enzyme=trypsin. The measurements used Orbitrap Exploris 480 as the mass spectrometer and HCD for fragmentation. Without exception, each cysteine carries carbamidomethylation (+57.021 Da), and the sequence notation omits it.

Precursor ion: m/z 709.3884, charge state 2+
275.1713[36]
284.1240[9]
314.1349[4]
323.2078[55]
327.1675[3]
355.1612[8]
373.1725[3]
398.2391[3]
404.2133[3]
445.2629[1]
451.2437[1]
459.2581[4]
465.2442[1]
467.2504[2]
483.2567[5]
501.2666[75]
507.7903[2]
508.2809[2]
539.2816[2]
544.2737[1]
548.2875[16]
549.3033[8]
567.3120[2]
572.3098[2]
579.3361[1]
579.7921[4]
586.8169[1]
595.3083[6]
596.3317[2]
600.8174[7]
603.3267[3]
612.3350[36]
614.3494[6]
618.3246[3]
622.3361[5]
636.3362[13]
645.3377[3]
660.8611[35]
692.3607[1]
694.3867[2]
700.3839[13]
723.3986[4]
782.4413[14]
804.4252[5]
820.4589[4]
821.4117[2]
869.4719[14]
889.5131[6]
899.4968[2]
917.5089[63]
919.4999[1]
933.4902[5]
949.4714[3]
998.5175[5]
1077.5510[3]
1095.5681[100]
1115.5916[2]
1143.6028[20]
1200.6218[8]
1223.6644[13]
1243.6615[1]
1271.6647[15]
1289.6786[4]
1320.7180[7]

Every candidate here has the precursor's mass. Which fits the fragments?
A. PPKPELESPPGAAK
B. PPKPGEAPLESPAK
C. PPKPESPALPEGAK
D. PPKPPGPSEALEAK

C - PPKPESPALPEGAK.

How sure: very high
Labelled peaks: y3 at 275.1713, int(PEG) at 284.1240, int(PES) at 314.1349, b3 at 323.2078, int(PEGA) at 355.1612, y4 at 404.2133, b9^2+ at 459.2581, y5-18 at 483.2567, y5 at 501.2666, y11-18^2+ at 539.2816, y11^2+ at 548.2875, b5 at 549.3033, b11^2+ at 572.3098, int(PESPAL) at 595.3083, b12^2+ at 600.8174, y12-18^2+ at 603.3267, y12^2+ at 612.3350, y6 at 614.3494, b6-18 at 618.3246, b6 at 636.3362, y13^2+ at 660.8611, prec-18^2+ at 700.3839, y8 at 782.4413, b8 at 804.4252, y9 at 869.4719, a9 at 889.5131, b9-18 at 899.4968, b9 at 917.5089, y10 at 998.5175, y11-18 at 1077.5510, y11 at 1095.5681, b11 at 1143.6028, b12 at 1200.6218, y12 at 1223.6644, a13 at 1243.6615, b13 at 1271.6647, y13 at 1320.7180